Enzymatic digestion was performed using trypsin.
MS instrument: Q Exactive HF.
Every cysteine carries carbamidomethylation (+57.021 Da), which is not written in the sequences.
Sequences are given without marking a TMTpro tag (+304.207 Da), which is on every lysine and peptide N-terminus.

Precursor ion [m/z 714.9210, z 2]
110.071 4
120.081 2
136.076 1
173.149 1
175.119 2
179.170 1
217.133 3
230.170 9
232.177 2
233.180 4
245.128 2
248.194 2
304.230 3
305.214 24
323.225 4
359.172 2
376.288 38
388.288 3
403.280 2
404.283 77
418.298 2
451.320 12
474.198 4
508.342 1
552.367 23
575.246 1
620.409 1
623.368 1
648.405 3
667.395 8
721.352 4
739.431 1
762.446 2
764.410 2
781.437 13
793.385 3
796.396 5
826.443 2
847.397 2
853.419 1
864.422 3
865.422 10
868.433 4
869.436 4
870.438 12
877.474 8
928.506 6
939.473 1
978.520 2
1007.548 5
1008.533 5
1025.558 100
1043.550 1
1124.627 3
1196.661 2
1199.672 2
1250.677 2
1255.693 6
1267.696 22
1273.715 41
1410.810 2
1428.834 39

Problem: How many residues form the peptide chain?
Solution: The peptide has 7 residues.

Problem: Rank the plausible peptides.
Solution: VPFNDTK
Certainty: 99%

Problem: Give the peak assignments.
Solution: 451.320 -> y1, 552.367 -> y2, 667.395 -> y3, 781.437 -> y4, 928.506 -> y5, 1025.558 -> y6, 404.283 -> b1, 648.405 -> b3, 762.446 -> b4, 877.474 -> b5, 978.520 -> b6, 764.410 -> y4-NH3, 1007.548 -> y6-H2O, 1008.533 -> y6-NH3, 376.288 -> a1, 620.409 -> a3, 1428.834 -> prec, 217.133 -> int. PF-CO, 245.128 -> int. PF, 359.172 -> int. PFN, 474.198 -> int. PFND, 575.246 -> int. PFNDT, 120.081 -> immonium F, 305.214 -> tag ion

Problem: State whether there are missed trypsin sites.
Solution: Zero.

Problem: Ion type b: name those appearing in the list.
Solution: b1, b3, b4, b5 and b6.

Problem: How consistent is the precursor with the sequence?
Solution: The calculated value is m/z 714.9208, and the resulting error is +0.3 ppm.